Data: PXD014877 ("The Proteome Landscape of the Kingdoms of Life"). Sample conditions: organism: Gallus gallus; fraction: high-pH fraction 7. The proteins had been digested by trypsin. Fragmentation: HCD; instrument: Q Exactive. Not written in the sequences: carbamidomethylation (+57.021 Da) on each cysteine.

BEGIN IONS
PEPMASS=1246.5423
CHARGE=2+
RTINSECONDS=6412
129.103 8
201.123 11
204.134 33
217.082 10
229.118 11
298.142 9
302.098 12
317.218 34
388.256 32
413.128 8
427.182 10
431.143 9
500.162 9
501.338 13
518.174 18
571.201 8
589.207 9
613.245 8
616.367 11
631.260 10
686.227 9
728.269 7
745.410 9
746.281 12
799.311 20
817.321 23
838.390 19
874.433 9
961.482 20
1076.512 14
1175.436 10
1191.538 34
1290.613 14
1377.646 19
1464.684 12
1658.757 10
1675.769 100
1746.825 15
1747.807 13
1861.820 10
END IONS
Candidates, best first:
- DLSEGEDAPNSSVDDSEEDLALGK	99%
Theoretical neutral mass: 2491.0722 Da
Error: -0.9 ppm
Matched intensity: 86%
Protein: Thioredoxin related transmembrane protein 4 (TMX4, A0A8V0Z5Y9)
Protein positions: 263-286
Protein's organism: Gallus gallus
Order not fixed by the main ion series: D1-L2, S3-E6, P9-N10, S16-E17, G23-K24
Explained peaks: 129.103 is y_1-H2O, 201.123 is a_2, 204.134 is y_2, 217.082 is int SE, 229.118 is b_2, 298.142 is b_3-H2O, 302.098 is int GED, 317.218 is y_3, 388.256 is y_4, 427.182 is b_4-H2O, 431.143 is int EGED, 501.338 is y_5, 613.245 is b_6-H2O, 616.367 is y_6, 631.260 is b_6, 728.269 is b_7-H2O, 745.410 is y_7, 746.281 is b_7, 799.311 is b_8-H2O, 817.321 is b_8, 838.390 is y_16++, 961.482 is y_9, 1076.512 is y_10, 1191.538 is y_11, 1290.613 is y_12, 1377.646 is y_13, 1464.684 is y_14, 1658.757 is y_16-NH3, 1675.769 is y_16, 1746.825 is y_17, 1861.820 is y_18